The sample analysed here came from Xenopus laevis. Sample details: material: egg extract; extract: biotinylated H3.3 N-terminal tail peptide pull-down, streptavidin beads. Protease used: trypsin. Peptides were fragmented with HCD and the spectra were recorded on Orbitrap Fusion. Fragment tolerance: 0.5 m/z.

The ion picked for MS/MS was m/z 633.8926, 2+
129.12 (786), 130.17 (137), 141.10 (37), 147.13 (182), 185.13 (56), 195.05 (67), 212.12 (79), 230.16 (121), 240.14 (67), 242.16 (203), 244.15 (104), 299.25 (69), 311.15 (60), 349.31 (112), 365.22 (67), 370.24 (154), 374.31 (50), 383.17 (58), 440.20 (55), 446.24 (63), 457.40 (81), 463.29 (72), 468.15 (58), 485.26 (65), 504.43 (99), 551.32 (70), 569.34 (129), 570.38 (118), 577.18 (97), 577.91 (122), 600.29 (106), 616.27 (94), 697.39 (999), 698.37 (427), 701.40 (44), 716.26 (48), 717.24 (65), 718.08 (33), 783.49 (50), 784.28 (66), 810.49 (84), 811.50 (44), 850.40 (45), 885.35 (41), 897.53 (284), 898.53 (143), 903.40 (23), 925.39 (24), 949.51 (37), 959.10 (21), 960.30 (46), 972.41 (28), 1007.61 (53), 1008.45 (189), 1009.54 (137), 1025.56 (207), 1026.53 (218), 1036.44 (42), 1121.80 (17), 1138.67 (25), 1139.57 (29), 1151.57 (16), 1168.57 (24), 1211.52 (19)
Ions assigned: 147.13: y1+, 446.24: y4+, 600.29: y6+, 697.39: y7+, 349.31: y7++, 810.49: y8+, 897.53: y9+, 1025.56: y10+, 242.16: b2+, 370.24: b3+, 457.40: b4+, 570.38: b5+, 129.12: y1-H2O+, 485.26: y5-H2O+, 1007.61: y10-H2O+, 504.43: y10-H2O++, 440.20: b4-NH3+, 698.37: y7+ isotope, 811.50: y8+ isotope, 898.53: y9+ isotope
Candidates, best first:
#1 LKQSLPPGLSVK - 0.99
Modified residues: none | Error: -0.1 ppm | Explained intensity: 60% | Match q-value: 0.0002 | Organism: Xenopus laevis | Precursor neutral mass: 1265.771 Da | Order not shown by the fragments: L1-K2, P7-G8, L9-V11